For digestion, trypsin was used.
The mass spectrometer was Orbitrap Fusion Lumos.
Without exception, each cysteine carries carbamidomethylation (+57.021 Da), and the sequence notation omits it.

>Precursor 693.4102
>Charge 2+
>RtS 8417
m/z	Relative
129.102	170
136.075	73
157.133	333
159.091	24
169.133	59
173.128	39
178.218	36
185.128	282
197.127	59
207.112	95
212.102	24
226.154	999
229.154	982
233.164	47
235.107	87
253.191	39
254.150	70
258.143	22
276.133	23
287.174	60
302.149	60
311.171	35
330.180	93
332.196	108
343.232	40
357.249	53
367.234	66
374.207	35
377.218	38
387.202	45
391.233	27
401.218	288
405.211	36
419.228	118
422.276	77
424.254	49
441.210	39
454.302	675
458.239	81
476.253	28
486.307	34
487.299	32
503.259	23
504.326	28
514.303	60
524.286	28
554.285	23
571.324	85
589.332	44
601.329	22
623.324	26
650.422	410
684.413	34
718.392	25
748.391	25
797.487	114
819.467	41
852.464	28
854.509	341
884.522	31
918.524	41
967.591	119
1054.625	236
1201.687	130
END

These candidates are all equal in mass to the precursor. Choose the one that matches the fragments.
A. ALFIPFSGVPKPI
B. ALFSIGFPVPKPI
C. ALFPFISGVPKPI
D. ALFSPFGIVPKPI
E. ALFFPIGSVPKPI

B - ALFSIGFPVPKPI. Tally of matched b and y ions: 7 for A, 13 for B, 7 for C, 9 for D and 7 for E.

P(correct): 0.99
Annotated peaks:
ion	m/z
a_2	157.133
internal-PV-CO	169.133
b_2	185.128
internal-PV	197.127
internal-FS-CO	207.112
internal-PK	226.154
y_2	229.154
internal-FS	235.107
internal-SIG	258.143
internal-GFP	302.149
b_3	332.196
y_3	357.249
a_4	391.233
b_4-H2O	401.218
internal-FSIG	405.211
b_4	419.228
internal-PVPK	422.276
y_4	454.302
b_5-H2O	514.303
b_6-H2O	571.324
b_6	589.332
y_6	650.422
p-H2O++	684.413
b_7-H2O	718.392
y_7	797.487
y_8	854.509
y_9	967.591
y_10	1054.625
y_11	1201.687